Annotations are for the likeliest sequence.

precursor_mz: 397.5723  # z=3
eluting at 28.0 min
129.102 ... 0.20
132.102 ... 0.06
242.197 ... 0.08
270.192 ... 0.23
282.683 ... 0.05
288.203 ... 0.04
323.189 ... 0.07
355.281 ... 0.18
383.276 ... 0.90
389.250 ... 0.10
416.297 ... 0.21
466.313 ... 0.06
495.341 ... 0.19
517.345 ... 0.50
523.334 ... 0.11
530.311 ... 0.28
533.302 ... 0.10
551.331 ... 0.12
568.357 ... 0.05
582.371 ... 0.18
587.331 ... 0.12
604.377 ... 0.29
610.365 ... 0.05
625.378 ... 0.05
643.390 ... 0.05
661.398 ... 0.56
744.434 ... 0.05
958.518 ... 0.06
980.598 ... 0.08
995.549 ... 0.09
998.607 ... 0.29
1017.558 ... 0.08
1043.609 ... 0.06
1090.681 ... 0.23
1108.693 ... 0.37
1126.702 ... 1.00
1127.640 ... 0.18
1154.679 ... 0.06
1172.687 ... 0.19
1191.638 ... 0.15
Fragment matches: 416.297 -> y(3); 517.345 -> y(4); 604.377 -> y(5); 661.398 -> y(6); 270.192 -> b(2); 383.276 -> b(3); 530.311 -> b(4); 587.331 -> b(5); 129.102 -> y(1)-H2O; 643.390 -> y(6)-H2O; 744.434 -> y(7)-CH4SO; 466.313 -> b(4)-CH4SO; 523.334 -> b(5)-CH4SO; 610.365 -> b(6)-CH4SO; 980.598 -> b(9)-CH4SO; 242.197 -> a(2); 355.281 -> a(3)
Candidate: RILM(ox)GSTLRK
How sure: confident, 99%
Competing matches: n/a
Mass error: -1.2 ppm
Cleavages seen: 6 of 9
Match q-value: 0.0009
Order not shown by the fragments: R1-I2, L8-K10

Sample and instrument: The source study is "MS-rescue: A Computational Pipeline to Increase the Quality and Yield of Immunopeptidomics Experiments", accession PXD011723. The sample analysed here came from Homo sapiens. Prep note: protease digestion skipped. Run on Orbitrap Fusion Lumos.